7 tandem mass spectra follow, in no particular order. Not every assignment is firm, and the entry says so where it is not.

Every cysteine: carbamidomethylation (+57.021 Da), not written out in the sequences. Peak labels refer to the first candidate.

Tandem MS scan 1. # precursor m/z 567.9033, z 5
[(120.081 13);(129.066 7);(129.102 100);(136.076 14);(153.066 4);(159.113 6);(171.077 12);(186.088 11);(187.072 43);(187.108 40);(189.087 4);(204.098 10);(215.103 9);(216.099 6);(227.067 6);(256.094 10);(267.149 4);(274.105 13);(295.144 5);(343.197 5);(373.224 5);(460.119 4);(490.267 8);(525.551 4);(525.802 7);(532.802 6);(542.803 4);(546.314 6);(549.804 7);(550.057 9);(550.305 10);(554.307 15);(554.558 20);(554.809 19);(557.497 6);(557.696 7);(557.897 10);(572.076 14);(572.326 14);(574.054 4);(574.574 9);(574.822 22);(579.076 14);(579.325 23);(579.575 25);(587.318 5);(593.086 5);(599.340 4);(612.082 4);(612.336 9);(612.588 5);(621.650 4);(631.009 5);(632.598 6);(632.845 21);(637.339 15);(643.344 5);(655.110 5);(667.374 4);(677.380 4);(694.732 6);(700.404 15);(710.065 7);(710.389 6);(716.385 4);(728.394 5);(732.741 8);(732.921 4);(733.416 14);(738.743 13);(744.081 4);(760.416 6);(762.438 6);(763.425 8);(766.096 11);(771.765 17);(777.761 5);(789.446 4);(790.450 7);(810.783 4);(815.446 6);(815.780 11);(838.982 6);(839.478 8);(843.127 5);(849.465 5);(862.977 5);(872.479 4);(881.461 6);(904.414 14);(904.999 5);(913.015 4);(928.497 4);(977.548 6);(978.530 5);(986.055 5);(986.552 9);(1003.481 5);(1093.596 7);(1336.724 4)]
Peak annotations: y2 +QG 204.098, b2 +DV 215.103, b3 +K 343.197, b4 +F 490.267, b5 +F 637.339, b7 +PF 881.461, b9 2+ +KV 554.809, b11 +VE 1336.724, b12 2+ +K 732.921, b19 3+ 738.743, b20 3+ +V 771.765, b21 3+ +M 815.446, y2-H2O 186.088, y2-NH3 187.072, y3-NH3 274.105, b6-H2O 716.385, a2 187.108, int PFK 373.224, int PFKVVE 700.404, imm(F) 120.081, b21 3+ isotope 815.780
Candidate sequences:
* DVKFFPFKVVEKNSKPHVSVMTSQG [high, 99%]

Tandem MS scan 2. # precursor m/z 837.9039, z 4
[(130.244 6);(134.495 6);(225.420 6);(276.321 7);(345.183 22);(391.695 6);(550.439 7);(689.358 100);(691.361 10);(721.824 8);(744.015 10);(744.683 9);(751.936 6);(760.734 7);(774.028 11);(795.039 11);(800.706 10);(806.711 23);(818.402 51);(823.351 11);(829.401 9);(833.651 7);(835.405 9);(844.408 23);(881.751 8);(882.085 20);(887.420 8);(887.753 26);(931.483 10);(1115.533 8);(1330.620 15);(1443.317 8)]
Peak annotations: y7 689.358, y7 2+ 345.183, y8 +E 818.402, y9 +I 931.483, b11 2+ 721.824, b18 2+ 1115.533, b18 3+ 744.015, b20 3+ +ST 806.711, b21 3+ +I 844.408, b22 2+ +E 1330.620, b22 3+ 887.420, precursor-NH3 4+ 833.651
Candidate sequences:
* DSYDYKDRRNESDKKSIESTIEPSSRTAA [low, 60%]

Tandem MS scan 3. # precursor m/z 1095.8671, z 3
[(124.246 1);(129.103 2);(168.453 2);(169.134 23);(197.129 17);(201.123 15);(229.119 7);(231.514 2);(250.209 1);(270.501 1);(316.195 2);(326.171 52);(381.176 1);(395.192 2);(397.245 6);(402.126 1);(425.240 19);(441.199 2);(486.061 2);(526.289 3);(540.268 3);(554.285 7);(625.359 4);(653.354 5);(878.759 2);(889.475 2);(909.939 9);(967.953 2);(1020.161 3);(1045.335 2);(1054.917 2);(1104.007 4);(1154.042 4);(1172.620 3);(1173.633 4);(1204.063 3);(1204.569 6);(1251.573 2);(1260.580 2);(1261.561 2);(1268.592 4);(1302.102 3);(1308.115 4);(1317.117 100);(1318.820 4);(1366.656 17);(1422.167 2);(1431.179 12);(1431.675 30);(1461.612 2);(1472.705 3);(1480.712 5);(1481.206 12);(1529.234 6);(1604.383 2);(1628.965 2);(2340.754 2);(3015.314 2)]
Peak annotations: y10 1172.620, y15 2+ 909.939, y18 2+ +SWD 1104.007, y20 2+ +TV 1204.063, y21 2+ +E 1268.592, y22 2+ +P 1317.117, y23 2+ +V 1366.656, y24 2+ +E 1431.179, y25 2+ +V 1480.712, y26 2+ +P 1529.234, b2 +DL 229.119, b3 +P 326.171, b4 +V 425.240, b5 +E 554.285, b6 +V 653.354, y22-H2O 2+ 1308.115, y24-H2O 2+ 1422.167, a2 201.123, a4 397.245, a5 526.289, a6 625.359, int PV-CO 169.134, int PV 197.129, y10 isotope 1173.633, y20 2+ isotope 1204.569, y24 2+ isotope 1431.675, y25 2+ isotope 1481.206
Candidate sequences:
* DLPVEVPETVSWDCNRSEPWRVSASWAL [fairly high, 90%]
Source protein: SWI/SNF complex subunit SMARCC2 (LOC113499562, A0A7E5W5W6)

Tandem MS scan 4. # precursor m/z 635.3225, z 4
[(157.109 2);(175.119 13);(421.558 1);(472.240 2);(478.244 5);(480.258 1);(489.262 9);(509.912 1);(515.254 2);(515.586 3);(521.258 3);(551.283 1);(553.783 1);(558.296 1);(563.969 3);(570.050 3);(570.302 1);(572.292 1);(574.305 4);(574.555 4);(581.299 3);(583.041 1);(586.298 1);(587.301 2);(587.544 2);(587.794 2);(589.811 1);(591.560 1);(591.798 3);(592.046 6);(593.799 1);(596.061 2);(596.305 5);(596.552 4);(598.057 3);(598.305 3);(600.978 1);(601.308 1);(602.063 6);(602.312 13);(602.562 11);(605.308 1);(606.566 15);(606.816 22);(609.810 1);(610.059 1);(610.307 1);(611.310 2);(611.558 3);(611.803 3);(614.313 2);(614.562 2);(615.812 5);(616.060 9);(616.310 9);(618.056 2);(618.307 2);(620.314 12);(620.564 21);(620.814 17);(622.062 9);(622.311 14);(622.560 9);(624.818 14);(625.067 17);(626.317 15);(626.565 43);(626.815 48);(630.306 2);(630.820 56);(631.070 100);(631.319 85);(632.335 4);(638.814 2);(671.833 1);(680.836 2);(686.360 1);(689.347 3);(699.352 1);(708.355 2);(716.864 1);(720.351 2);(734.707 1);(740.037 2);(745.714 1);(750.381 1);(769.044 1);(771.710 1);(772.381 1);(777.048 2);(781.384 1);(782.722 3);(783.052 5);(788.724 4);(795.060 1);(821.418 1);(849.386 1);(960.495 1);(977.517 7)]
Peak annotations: y1 +R 175.119, y5 686.360, y8 +PPP 977.517, y8 2+ 489.262, y9 2+ +E 553.783, y10 3+ +R 421.558, y11 2+ +D 689.347, y13 3+ +RR 563.969, y17 4+ 574.305, y18 4+ +E 606.566, b6 849.386, b8 2+ +RR 581.299, b9 2+ +D 638.814, b10 2+ +R 716.864, b10 3+ 478.244, b11 2+ +E 781.384, b11 3+ 521.258, b14 3+ +PPP 618.307, b17 3+ +PER 745.714, b18 3+ +E 788.724, y1-H2O 157.109, y8-NH3 960.495, y8-H2O 2+ 480.258, y11-NH3 2+ 680.836, b8-H2O 2+ 572.292, b10-NH3 2+ 708.355, b11-H2O 2+ 772.381, precursor-H2O 4+ 630.820, precursor-NH3 4+ 631.070, y17 4+ isotope 574.555, y18 4+ isotope 606.816, precursor-NH3 4+ isotope 631.319
Candidate sequences:
* DERYRERRDREPPPPERER [high, 99%]
Source protein: Cleavage and polyadenylation specificity factor subunit 6 (LOC113500207, A0A7E5W943)

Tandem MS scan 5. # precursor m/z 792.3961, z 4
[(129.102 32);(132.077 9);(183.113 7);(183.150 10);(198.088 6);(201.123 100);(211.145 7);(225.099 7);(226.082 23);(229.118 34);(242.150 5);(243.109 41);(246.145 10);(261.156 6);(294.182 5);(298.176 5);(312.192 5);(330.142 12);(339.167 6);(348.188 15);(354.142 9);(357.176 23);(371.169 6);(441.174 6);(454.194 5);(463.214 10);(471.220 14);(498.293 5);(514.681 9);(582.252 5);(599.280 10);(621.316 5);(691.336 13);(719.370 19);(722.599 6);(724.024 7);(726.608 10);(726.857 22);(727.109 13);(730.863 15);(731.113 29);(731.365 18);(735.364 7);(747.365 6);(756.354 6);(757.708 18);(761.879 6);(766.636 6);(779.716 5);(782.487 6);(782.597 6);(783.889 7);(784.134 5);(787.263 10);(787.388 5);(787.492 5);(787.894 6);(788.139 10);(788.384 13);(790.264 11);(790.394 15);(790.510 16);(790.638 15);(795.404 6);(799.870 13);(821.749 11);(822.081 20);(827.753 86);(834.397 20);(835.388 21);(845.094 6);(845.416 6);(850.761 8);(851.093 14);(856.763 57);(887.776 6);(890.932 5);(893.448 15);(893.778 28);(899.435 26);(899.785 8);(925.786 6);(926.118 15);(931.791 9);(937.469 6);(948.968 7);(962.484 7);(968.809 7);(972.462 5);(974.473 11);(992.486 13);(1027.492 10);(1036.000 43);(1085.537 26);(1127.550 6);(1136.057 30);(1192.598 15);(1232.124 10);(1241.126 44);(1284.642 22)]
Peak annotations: y2 +NK 261.156, y3 +S 348.188, y4 +D 463.214, y7 +GAK 719.370, y8 +D 834.397, y9 +K 962.484, y15 2+ 756.354, y16 2+ +S 799.870, y17 2+ +A 835.388, y18 2+ +K 899.435, y19 2+ +V 948.968, y20 2+ +S 992.486, y21 2+ +S 1036.000, y22 2+ +V 1085.537, y22 3+ 724.024, y23 2+ +T 1136.057, y23 3+ 757.708, y24 2+ +L 1192.598, y24 3+ 795.404, y25 2+ +P 1241.126, y25 3+ 827.753, y26 2+ +S 1284.642, y26 3+ 856.763, y28 3+ +NQ 937.469, y29 4+ +Q 735.364, b2 +DL 229.118, b3 +Q 357.176, b4 +N 471.220, b5 +Q 599.280, y1-H2O 129.102, y21-NH3 2+ 1027.492, y23-NH3 2+ 1127.550, y25-H2O 2+ 1232.124, b3-H2O 339.167, b4-NH3 454.194, b5-NH3 582.252, a2 201.123, precursor-H2O 4+ 787.894, precursor-NH3 4+ 788.139, int PL-CO 183.150, int PL 211.145, int LQ 242.150, int QN 243.109, int PLT-H2O 294.182, int SPL 298.176, int PLT 312.192, int NQS 330.142, int QNQ 371.169, int PLTVS 498.293, precursor-NH3 4+ isotope 788.384
Candidate sequences:
* DLQNQSPLTVSSVKASSSSSNSKDGAKDSNK [high, 99%]
Source protein: HECT-type E3 ubiquitin transferase (LOC113492745, A0A7E5VD20)

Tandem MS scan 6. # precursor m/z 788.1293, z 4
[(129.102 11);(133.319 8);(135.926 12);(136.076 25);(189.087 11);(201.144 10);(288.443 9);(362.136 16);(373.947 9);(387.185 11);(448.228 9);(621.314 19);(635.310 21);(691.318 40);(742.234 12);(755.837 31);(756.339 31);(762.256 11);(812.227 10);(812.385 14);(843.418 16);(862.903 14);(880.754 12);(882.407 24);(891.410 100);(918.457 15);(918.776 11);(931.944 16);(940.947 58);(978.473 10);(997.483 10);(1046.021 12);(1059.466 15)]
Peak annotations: y12 2+ 691.318, y13 2+ +E 755.837, y14 2+ +I 812.385, y15 2+ +T 862.903, y16 2+ +G 891.410, y17 2+ +V 940.947, y18 2+ +L 997.483, y19 2+ +P 1046.021, y23 3+ 843.418, y26 3+ +YLE 978.473, b9 1059.466, b11 2+ +PL 635.310, y16-H2O 2+ 882.407, y17-H2O 2+ 931.944, b3-H2O 362.136, a2 189.087, imm(Y) 136.076, y13 2+ isotope 756.339
Candidate sequences:
* DTYLEHKGDPLVGTIEPSMHMGRHRTDG [fairly high, 90%]
Source protein: Exocyst complex component 2 (LOC113492860, A0A7E5VDK1)

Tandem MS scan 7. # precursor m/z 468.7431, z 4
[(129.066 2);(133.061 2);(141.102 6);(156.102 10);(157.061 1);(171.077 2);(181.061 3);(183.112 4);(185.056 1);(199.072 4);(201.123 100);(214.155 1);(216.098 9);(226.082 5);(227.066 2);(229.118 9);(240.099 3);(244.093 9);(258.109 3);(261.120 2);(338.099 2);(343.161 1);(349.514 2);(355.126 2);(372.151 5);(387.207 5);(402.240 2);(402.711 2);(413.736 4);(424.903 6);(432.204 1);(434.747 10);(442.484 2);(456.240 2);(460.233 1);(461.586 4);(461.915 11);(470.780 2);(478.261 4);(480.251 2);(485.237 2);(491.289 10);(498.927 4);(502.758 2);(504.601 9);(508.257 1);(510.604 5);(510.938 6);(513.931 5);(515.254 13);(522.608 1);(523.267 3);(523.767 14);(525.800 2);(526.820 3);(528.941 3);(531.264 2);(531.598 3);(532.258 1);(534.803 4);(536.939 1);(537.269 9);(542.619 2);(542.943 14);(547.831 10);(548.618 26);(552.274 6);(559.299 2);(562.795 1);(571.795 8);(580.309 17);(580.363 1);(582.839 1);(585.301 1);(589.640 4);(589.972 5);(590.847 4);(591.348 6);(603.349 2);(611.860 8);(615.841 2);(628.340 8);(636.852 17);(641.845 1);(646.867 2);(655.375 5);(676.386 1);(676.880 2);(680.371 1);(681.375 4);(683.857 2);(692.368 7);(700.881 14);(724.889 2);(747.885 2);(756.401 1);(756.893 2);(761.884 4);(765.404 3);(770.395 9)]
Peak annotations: y3 +PRC 432.204, y8 2+ 480.251, y9 2+ +S 523.767, y9 3+ 349.514, y10 2+ +L 580.309, y10 3+ 387.207, y11 2+ +L 636.852, y11 3+ 424.903, y12 2+ +Q 700.881, y13 2+ +E 765.404, y13 3+ 510.604, y14 3+ +N 548.618, b2 +DI 229.118, b3 +N 343.161, y9-NH3 2+ 515.254, y10-NH3 2+ 571.795, y11-NH3 2+ 628.340, y12-NH3 2+ 692.368, y13-H2O 2+ 756.401, y13-NH3 2+ 756.893, a2 201.123, int GA 129.066, int SGA 216.098, int NE-H2O 226.082, int EQ-H2O 240.099, int NE 244.093, int EQ 258.109, int NEQ 372.151, int INEQ 485.237, y13 3+ isotope 510.938
Candidate sequences:
* DINEQLLSSGARRPRC [high, 99%]

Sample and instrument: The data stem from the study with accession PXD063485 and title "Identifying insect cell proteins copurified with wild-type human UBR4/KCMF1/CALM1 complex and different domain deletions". The sample comes from Trichoplusia ni. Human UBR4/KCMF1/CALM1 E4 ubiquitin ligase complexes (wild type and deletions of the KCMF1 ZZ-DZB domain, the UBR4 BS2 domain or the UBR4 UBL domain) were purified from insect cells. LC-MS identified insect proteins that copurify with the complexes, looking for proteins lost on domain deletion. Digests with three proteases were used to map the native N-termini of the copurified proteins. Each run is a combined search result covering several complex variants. Sample conditions: strain: High Five cells; material: purified recombinant human UBR4/KCMF1/CALM1 complex with copurified insect proteins; extract: HisTrap affinity and size-exclusion purification. The protease used was Asp-N. Fragmentation was carried out by HCD, with Orbitrap Exploris 480 as the instrument.